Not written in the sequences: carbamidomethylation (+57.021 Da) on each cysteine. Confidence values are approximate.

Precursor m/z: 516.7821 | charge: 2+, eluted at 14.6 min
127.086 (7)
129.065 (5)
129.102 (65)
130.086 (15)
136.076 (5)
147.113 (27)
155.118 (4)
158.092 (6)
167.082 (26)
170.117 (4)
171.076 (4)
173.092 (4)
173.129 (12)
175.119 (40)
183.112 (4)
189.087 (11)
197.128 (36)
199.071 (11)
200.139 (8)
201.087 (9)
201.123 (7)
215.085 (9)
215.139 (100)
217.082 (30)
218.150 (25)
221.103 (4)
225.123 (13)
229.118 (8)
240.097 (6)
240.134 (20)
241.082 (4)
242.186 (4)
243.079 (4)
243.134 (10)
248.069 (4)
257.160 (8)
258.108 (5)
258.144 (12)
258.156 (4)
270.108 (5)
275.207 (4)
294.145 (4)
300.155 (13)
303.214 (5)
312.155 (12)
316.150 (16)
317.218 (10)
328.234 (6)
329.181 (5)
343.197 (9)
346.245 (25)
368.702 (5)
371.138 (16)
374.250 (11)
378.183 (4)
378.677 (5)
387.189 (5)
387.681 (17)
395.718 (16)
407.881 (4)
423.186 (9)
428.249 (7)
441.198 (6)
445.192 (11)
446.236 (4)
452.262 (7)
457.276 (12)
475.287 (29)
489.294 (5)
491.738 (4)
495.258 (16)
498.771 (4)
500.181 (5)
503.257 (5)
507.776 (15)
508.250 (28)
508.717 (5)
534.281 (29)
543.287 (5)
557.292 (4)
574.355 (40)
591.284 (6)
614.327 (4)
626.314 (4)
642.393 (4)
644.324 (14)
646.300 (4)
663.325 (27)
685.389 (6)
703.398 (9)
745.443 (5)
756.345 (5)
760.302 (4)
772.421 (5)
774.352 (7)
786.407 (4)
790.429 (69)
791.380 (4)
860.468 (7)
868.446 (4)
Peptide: ELSEVEKAK
ID confidence: 0.99
Alternative assignments: none close
Elemental formula: C44H77N11O17
Calculated monoisotopic mass: 1031.5499 Da
Cleavages seen: 8 of 8
Protein: Lysine-specific demethylase 2A (KDM2A, Q9Y2K7)
Residues: 785-793
Protein's organism: Homo sapiens
Peak assignments:
y1-H2O	129.102
y1-NH3	130.086
y1	147.113
y2-H2O	200.139
y2-NH3	201.123
a2	215.139
y2	218.150
b2-H2O	225.123
b2	243.134
b3-H2O	312.155
internal SEV	316.150
y3-H2O	328.234
internal EKA	329.181
y6-H2O(2+)	343.197
y3	346.245
y7(2+)	395.718
internal VEKA	428.249
b4-H2O	441.198
internal SEVE	445.192
y8(2+)	452.262
y4-H2O	457.276
y4	475.287
prec-H2O(2+)	507.776
y5	574.355
y6-H2O	685.389
y6	703.398
y7-H2O	772.421
y7	790.429
b8-H2O	868.446

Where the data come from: The sample under study is from Homo sapiens. Sample details: clinical group: histologically normal; time: fetal; material: ovary; extract: basic reversed-phase peptide fractionation; method: basic reversed-phase fractionation, LTQ Orbitrap Elite; fraction: 05. The peptides result from digestion with trypsin. Which fragmentation method? HCD.